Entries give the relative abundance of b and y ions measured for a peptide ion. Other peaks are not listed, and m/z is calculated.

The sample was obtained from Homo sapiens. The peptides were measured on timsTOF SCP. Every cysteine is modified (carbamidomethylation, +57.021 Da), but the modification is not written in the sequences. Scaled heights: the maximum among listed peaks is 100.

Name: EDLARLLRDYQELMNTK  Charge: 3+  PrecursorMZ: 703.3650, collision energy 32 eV
(245.077, 56)[b2] (493.244, 75)[y4] (541.801, 71)[b9^2+] (751.884, 100)[b12^2+] (808.426, 88)[b13^2+] (873.946, 79)[b14^2+]
(930.967, 29)[b15^2+] (981.491, 33)[b16^2+]

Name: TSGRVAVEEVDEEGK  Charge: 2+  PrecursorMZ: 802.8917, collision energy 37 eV
(333.177, 51)[y3] (462.219, 84)[y4] (501.278, 28)[b5] (577.246, 52)[y5] (671.383, 100)[b7] (676.315, 94)[y6]
(800.426, 52)[b8] (805.357, 28)[y7] (929.469, 82)[b9] (1028.537, 92)[b10] (1458.671, 74)[b14]

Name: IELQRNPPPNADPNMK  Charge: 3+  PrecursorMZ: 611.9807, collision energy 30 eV
(356.218, 48)[b3] (377.714, 58)[b6^2+] (426.240, 65)[b7^2+] (443.708, 47)[y8^2+] (474.767, 51)[b8^2+] (489.249, 100)[y4]
(492.234, 93)[y9^2+] (540.761, 55)[y10^2+] (604.276, 22)[y5] (640.378, 44)[b5] (675.313, 45)[y6] (675.833, 64)[y12^2+]
(739.862, 61)[y13^2+] (754.421, 59)[b6] (789.356, 44)[y7] (796.404, 45)[y14^2+] (844.415, 32)[b15^2+] (851.473, 40)[b7]
(860.925, 85)[y15^2+] (886.409, 64)[y8] (948.526, 14)[b8] (983.461, 40)[y9]

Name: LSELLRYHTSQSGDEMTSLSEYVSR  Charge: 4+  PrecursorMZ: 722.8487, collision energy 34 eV
(262.151, 43)[y2] (361.219, 71)[y3] (443.250, 51)[b4] (506.782, 45)[b8^2+] (524.283, 24)[y4] (653.325, 39)[y5]
(740.357, 100)[y6] (794.392, 40)[b14^2+] (853.441, 30)[y7] (858.913, 45)[b15^2+] (875.499, 4)[b7] (924.433, 32)[b16^2+]
(940.473, 21)[y8] (974.957, 42)[b17^2+] (1018.473, 51)[b18^2+] (1041.521, 21)[y9]

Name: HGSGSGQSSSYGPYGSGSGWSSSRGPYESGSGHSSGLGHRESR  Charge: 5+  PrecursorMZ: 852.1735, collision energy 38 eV
(306.130, 9)[b7^2+] (426.173, 29)[b5] (483.195, 99)[b6] (546.721, 79)[b12^2+] (611.253, 39)[b7] (611.805, 97)[y11^2+]
(698.285, 79)[b8] (785.317, 19)[b9] (872.349, 69)[b10] (950.438, 100)[y18^2+] (1035.413, 39)[b11] (1092.434, 73)[b12]